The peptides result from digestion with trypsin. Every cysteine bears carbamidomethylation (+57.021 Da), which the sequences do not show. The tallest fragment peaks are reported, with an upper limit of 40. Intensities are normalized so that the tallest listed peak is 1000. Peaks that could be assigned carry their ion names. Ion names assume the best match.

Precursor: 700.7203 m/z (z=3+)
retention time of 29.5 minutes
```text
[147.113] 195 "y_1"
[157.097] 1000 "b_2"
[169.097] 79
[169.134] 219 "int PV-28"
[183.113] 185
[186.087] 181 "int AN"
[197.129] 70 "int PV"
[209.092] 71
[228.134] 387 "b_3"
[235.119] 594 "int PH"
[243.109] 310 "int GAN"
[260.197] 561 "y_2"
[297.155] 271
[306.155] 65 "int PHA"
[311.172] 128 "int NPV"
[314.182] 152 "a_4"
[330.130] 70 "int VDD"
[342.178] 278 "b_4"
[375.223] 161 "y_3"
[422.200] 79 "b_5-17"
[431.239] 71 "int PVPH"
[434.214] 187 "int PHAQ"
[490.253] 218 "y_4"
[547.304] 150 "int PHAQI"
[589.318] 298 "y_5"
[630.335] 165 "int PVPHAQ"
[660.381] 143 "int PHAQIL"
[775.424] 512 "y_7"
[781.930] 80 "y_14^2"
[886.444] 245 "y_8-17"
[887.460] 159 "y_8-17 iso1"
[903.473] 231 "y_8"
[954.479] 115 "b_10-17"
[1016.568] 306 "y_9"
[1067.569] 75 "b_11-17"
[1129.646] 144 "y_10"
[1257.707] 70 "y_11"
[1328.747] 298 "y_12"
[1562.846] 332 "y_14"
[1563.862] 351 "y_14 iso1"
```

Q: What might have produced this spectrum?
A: VGANPVPHAQILQSVVDDLK
Confidence: very high

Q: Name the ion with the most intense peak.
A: The ion at m/z 157.097 is b_2, corresponding to the first 2 residues (VG), charge 1+.